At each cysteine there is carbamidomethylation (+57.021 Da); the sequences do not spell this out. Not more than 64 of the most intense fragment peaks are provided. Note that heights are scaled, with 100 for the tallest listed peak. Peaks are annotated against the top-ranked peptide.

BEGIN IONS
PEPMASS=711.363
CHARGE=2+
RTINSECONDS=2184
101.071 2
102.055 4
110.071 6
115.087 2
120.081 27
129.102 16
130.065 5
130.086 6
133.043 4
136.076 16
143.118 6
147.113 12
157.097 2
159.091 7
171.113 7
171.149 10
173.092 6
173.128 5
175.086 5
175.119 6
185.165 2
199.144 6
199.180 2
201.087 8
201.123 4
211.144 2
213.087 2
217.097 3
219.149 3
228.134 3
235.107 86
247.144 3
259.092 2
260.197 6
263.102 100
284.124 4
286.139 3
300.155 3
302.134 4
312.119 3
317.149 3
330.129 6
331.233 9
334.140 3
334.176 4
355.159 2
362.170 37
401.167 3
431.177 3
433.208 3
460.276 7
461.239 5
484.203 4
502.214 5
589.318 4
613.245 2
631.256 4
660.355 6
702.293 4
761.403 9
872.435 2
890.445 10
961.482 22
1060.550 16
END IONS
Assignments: 263.102: b2 | 235.107: a2 | 362.170: b3 | 120.081: F immonium | 961.482: y9 | 1060.550: y10 | 129.102: y1-18 | 147.113: y1 | 890.445: y8 | 171.149: internal VV-28 | 331.233: y3 | 761.403: y7 | 201.087: internal AE | 460.276: y4 | 171.113: internal VA | 130.086: y1-17 | 660.355: y6 | 199.144: internal VV | 330.129: internal AEE | 143.118: internal VA-28 | 173.092: internal TA | 260.197: y2 | 461.239: b4 | 284.124: internal AET-18 | 589.318: y5 | 302.134: internal AET | 102.055: E immonium | 334.176: a3 | 219.149: internal FV-28 | 247.144: internal FV | 401.167: internal AEEA | 300.155: internal VAE | 431.177: internal ETAE | 312.119: internal AEE-18 | 259.092: internal EE | 872.435: y8-18
Hits:
* DFVVAETAEEALK (99%)
Elemental formula: C63H100N14O23
Neutral mass: 1420.711 Da

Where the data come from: The peptides come from proteins digested with trypsin. Instrument: Q Exactive; fragmentation: HCD.